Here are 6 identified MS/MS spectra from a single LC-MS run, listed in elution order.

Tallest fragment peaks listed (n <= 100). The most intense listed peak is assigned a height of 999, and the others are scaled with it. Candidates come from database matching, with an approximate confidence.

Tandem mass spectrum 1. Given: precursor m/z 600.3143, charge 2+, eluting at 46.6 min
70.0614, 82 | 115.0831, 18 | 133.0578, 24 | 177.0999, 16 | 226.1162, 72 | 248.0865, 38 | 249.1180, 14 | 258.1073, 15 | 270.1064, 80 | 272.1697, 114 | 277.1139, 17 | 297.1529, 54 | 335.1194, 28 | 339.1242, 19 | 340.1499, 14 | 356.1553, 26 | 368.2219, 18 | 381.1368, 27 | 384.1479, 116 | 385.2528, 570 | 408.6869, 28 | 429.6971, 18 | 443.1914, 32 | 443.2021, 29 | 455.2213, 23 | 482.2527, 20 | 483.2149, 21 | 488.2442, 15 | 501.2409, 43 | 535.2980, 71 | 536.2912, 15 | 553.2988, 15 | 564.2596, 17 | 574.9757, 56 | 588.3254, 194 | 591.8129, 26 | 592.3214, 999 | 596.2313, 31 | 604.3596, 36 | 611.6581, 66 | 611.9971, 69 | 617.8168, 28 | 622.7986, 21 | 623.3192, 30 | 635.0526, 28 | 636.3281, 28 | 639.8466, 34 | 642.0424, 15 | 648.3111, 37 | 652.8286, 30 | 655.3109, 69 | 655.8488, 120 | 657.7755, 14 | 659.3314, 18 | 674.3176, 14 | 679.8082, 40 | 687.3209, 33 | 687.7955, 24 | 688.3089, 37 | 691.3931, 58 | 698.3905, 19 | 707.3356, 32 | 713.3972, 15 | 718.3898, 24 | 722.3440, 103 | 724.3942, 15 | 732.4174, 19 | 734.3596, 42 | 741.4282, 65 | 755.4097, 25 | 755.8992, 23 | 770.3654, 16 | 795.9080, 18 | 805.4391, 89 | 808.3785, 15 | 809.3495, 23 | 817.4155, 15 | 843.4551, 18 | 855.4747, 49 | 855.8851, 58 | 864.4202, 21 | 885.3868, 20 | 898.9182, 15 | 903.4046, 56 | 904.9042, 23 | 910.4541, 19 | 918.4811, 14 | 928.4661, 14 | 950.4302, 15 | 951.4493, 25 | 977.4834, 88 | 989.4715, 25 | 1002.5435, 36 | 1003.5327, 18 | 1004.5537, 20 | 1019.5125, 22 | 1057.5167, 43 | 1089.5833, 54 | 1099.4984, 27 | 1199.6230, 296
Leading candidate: QEVEIITDPR
Confidence in the match: highly likely
Competing matches: none found
Assignments: parent+ at 1199.6230, y_2+ at 272.1697, b_8-H2O+ at 910.4541, y_7+ at 843.4551, b_2+ at 258.1073, y_9++ at 536.2912, y_4+ at 488.2442, b_3-NH3+ at 340.1499, b_8+ at 928.4661

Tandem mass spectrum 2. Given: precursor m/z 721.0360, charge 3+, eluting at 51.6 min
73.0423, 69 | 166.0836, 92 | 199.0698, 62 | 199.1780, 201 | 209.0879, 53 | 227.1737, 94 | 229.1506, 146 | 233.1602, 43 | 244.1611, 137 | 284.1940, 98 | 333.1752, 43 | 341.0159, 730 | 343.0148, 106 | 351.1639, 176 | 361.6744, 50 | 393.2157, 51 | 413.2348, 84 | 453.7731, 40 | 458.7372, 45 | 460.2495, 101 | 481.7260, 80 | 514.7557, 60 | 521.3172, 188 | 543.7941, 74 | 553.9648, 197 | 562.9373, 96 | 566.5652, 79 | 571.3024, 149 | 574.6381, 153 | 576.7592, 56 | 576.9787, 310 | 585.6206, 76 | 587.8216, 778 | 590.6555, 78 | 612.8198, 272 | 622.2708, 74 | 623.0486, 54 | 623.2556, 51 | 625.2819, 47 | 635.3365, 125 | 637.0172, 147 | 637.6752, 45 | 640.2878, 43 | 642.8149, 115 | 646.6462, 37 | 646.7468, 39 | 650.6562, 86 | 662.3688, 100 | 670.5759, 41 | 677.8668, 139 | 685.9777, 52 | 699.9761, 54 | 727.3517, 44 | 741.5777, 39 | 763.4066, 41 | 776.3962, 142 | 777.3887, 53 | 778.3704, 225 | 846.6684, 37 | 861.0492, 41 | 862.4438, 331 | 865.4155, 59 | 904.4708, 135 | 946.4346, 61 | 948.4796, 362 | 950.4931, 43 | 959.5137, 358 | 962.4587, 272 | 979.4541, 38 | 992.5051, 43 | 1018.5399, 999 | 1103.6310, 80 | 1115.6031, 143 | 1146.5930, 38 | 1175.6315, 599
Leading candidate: IYRPSNGQVALPSLSNDSSR
Confidence in the match: highly likely
Competing matches: none found
Assignments: y_9+ at 962.4587, y_7+ at 778.3704, y_9++ at 481.7260, b_10++ at 543.7941, y_8+ at 865.4155, b_8++ at 458.7372, b_18++ at 950.4931, y_11+ at 1146.5930

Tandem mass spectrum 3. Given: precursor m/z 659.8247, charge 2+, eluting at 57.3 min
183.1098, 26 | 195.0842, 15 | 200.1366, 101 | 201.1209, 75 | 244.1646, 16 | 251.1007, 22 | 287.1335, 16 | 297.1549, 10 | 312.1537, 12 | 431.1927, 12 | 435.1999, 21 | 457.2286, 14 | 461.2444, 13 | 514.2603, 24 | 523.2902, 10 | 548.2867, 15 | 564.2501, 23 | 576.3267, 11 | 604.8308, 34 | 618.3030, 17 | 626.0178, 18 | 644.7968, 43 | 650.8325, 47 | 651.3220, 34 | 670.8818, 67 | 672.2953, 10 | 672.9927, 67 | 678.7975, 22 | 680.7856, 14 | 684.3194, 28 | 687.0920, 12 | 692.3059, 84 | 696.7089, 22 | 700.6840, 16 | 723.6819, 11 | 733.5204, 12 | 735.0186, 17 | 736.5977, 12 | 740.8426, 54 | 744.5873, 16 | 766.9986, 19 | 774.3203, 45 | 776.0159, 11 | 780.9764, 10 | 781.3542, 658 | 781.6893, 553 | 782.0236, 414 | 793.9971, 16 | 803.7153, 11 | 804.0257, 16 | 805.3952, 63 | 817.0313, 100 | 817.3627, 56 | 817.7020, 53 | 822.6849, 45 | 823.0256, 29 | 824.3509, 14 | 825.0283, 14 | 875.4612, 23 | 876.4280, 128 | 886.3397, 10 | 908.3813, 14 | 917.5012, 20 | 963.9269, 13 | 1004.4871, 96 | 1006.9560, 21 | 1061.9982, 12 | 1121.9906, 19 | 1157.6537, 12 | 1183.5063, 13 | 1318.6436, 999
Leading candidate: NLSQALQEMER
Confidence in the match: highly likely
Competing matches: none found
Assignments: parent+ at 1318.6436, y_7+ at 876.4280, a_2+ at 200.1366, y_8+ at 1004.4871, y_5+ at 692.3059, y_6+ at 805.3952, parent-NH3++ at 651.3220, b_5+ at 514.2603, y_4+ at 564.2501, y_3+ at 435.1999, y_2-NH3+ at 287.1335, b_3-H2O+ at 297.1549

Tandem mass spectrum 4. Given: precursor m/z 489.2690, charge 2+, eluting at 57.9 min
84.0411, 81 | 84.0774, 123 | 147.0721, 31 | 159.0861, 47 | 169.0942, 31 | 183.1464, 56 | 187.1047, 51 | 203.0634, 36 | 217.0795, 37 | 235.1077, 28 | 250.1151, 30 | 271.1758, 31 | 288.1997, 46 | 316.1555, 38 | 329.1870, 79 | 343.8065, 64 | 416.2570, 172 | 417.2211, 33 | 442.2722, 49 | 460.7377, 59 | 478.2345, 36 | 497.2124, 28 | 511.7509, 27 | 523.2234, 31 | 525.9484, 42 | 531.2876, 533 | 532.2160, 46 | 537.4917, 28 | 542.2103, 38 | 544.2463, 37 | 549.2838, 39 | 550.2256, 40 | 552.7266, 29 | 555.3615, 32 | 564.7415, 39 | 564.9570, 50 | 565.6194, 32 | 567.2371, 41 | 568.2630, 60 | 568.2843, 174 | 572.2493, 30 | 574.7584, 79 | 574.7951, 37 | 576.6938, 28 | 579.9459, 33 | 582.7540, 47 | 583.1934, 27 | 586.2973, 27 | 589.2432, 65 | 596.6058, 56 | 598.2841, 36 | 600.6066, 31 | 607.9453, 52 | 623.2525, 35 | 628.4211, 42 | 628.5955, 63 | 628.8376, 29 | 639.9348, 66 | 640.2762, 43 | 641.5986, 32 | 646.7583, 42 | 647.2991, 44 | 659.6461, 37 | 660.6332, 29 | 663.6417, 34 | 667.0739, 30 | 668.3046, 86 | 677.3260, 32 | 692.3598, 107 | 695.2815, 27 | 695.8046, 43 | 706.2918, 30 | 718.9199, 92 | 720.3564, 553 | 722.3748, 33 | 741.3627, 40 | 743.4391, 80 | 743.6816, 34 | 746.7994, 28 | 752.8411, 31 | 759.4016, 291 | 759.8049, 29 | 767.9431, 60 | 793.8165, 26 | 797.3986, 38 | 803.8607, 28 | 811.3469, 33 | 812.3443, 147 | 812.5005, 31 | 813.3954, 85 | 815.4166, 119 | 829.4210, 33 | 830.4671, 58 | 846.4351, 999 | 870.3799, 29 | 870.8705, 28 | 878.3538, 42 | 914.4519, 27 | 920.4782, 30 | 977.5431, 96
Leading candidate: FSDLLNIR
Confidence in the match: highly likely
Competing matches: none found
Assignments: parent+ at 977.5431, y_6+ at 743.4391, y_7+ at 830.4671, y_2+ at 288.1997, y_5+ at 628.4211, y_2-NH3+ at 271.1758, b_2+ at 235.1077

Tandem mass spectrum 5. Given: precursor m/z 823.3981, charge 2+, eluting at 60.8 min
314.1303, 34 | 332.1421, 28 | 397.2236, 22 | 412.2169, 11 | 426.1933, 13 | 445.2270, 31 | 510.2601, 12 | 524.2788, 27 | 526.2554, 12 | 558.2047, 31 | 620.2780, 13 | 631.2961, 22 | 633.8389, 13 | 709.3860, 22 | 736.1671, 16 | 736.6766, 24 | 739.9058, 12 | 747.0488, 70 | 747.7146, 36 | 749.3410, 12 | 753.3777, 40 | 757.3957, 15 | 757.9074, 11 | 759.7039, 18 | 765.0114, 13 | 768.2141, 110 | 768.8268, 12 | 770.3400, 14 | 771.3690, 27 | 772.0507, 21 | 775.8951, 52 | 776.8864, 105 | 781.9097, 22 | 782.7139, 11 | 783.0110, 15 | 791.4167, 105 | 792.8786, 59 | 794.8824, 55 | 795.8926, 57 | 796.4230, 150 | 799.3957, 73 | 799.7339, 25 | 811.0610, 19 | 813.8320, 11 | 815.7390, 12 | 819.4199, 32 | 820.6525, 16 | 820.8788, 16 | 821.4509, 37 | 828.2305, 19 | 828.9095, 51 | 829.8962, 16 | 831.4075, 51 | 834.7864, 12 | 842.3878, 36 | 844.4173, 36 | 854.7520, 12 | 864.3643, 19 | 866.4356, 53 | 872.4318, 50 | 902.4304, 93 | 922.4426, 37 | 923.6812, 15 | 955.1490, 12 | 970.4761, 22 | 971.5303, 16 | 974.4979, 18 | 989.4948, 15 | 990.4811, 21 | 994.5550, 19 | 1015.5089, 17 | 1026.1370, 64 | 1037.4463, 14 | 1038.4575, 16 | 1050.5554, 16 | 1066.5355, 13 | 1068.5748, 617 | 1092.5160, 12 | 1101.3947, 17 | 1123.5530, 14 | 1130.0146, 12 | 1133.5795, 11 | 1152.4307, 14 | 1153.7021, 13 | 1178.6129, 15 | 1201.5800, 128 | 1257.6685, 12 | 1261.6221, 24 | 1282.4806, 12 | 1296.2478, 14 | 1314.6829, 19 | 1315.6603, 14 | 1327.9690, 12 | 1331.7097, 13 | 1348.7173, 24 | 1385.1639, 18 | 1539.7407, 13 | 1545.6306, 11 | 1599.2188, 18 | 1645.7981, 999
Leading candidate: TTEIGEIPEEWDVK
Confidence in the match: highly likely
Competing matches: none found
Assignments: parent+ at 1645.7981, y_10+ at 1201.5800, y_7+ at 902.4304, b_3-H2O+ at 314.1303, b_4+ at 445.2270, b_3+ at 332.1421, b_6+ at 631.2961, b_9+ at 970.4761, y_11+ at 1314.6829, y_8+ at 1015.5089

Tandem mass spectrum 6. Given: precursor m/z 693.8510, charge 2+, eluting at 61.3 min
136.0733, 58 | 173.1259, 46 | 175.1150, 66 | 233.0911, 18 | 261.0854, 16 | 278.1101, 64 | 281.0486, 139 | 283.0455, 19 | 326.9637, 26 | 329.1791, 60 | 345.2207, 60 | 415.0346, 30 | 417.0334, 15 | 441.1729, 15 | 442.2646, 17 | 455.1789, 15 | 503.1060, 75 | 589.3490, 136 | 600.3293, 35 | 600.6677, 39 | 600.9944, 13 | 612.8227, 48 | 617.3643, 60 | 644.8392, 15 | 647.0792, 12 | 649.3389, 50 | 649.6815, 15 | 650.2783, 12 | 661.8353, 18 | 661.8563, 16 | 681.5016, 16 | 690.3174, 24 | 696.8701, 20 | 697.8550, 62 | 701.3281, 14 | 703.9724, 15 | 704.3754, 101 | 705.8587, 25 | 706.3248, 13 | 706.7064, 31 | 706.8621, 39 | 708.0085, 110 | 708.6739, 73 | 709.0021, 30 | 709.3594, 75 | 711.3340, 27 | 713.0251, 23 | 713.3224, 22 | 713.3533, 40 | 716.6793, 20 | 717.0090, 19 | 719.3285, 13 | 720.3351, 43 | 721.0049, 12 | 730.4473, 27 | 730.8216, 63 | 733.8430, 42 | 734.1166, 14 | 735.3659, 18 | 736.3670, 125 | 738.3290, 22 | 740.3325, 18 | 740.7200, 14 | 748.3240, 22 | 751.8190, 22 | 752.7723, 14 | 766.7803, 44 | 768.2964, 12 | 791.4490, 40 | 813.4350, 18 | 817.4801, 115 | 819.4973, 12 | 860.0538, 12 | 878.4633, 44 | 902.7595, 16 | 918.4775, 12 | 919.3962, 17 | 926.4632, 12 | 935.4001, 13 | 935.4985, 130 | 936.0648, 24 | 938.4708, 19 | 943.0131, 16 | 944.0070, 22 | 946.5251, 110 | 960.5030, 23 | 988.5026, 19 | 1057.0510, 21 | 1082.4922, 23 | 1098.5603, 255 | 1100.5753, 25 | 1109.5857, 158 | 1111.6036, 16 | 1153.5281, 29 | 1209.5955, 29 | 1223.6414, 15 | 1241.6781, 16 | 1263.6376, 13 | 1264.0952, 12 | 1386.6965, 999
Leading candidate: YNYESISEIIR
Confidence in the match: highly likely
Competing matches: none found
Assignments: parent+ at 1386.6965, y_9+ at 1109.5857, y_7+ at 817.4801, y_8+ at 946.5251, b_2+ at 278.1101, y_5+ at 617.3643, immonium Y at 136.0733, y_5-NH3+ at 600.3293, y_6+ at 730.4473, b_2-NH3+ at 261.0854, y_10+ at 1223.6414, b_3+ at 441.1729

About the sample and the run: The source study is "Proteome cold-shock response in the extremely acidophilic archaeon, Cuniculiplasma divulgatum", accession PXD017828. The sample was prepared from Cuniculiplasma divulgatum. Cells bead-beaten in ammonium bicarbonate with protease inhibitors; RapiGest denaturation, DTT/iodoacetamide, overnight trypsin digestion; glycophosphorylase B standard spiked; nanoACQUITY UPLC with SYNAPT G2-Si label-free quantification. Conditions of this sample: strain: S5 (JCM 30642T); material: cells; medium: modified DSMZ medium 88. Proteolytic enzyme: trypsin.